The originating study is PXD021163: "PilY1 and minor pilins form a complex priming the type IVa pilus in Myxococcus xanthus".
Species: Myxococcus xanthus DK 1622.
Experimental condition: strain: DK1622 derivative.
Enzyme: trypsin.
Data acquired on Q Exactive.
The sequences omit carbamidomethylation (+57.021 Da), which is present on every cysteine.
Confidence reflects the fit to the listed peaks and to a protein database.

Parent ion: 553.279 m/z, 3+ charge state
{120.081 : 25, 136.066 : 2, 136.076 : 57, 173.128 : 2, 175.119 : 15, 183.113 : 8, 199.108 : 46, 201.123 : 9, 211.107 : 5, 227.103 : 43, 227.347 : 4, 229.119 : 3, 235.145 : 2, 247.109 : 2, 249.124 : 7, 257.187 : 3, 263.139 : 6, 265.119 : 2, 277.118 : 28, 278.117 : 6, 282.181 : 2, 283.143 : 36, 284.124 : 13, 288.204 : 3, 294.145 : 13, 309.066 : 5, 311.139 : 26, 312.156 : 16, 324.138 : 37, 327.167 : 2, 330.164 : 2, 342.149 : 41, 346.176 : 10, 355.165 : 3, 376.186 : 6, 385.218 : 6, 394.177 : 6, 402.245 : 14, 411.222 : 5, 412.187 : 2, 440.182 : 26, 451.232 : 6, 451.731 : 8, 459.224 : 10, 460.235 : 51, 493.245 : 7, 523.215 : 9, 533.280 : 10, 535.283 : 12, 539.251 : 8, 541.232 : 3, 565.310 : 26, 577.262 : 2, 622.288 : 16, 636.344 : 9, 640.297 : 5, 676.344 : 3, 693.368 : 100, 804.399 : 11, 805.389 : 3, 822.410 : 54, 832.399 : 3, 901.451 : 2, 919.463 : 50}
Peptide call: YFEVTVPEGAYNLR
Match confidence: very strong, 99%
Runners-up: none close
Mods: none | Monoisotopic mass: 1656.8148 Da | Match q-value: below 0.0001 | Protein: Matrix-associated zinc metalloprotease FibA (fibA, Q1CZD2) | Residues: 547-560 | Precursor neutral mass: 1656.815 Da | Order taken from the database: Y1-F2
Identified fragments: Imm-F 120.081 | Imm-Y 136.076 | internal-VT-CO 173.128 | y1 175.119 | internal-VT-H2O 183.113 | internal-PE-CO 199.108 | internal-VT 201.123 | internal-EV-H2O 211.107 | internal-PE 227.103 | internal-EV 229.119 | internal-FE-CO 249.124 | internal-FE 277.118 | a2 283.143 | internal-PEG 284.124 | y2 288.204 | b2 311.139 | internal-EVT-H2O 312.156 | internal-EVT 330.164 | internal-FEV 376.186 | y3-NH3 385.218 | y3 402.245 | a3 412.187 | b3 440.182 | y8-H2O^2+ 451.232 | y8^2+ 460.235 | b4 539.251 | y4 565.310 | b5-H2O 622.288 | y5 636.344 | b5 640.297 | y6-NH3 676.344 | y6 693.368 | y7-H2O 804.399 | y7-NH3 805.389 | y7 822.410 | y8-H2O 901.451 | y8 919.463